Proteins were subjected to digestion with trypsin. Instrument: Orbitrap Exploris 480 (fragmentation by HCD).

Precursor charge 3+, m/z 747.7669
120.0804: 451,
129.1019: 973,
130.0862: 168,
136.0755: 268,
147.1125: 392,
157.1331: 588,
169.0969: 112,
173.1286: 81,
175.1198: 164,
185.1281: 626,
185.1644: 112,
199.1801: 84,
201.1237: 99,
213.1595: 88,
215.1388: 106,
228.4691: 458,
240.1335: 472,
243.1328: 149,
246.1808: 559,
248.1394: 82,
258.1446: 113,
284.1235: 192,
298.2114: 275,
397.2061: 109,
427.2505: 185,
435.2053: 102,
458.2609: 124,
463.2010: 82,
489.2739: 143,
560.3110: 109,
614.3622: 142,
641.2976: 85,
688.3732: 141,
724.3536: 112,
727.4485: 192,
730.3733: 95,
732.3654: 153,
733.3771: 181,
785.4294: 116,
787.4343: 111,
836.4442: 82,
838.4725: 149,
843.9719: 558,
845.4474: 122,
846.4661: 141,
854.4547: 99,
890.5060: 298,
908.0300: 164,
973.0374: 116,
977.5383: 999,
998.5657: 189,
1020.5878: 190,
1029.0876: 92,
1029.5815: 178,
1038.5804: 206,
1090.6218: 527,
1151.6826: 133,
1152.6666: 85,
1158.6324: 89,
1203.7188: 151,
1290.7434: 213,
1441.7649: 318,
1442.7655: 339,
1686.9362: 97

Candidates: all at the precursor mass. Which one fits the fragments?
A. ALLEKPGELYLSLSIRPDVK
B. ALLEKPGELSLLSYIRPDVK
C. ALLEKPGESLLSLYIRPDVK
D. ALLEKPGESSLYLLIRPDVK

Option B: ALLEKPGELSLLSYIRPDVK.

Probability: 99%
Peak annotations: 147.1125 = y1, 246.1808 = y2, 458.2609 = y4, 614.3622 = y5, 727.4485 = y6, 890.5060 = y7, 977.5383 = y8, 489.2739 = y8++, 1090.6218 = y9, 1203.7188 = y10, 1290.7434 = y11, 1686.9362 = y15, 843.9719 = y15++, 908.0300 = y16++, 1029.0876 = y18++, 185.1281 = b2, 298.2114 = b3, 427.2505 = b4, 838.4725 = b8, 1038.5804 = b10, 1151.6826 = b11, 998.5657 = b18++, 129.1019 = y1-H2O, 130.0862 = y1-NH3, 157.1331 = a2, 173.1286 = internal LS-CO, 201.1237 = internal LS, 215.1388 = internal LE-CO, 240.1335 = internal EK-H2O, 243.1328 = internal LE, 258.1446 = internal EK, 284.1235 = internal PGE, 397.2061 = internal PGEL, 136.0755 = imm(Y), 1029.5815 = y18++ isotope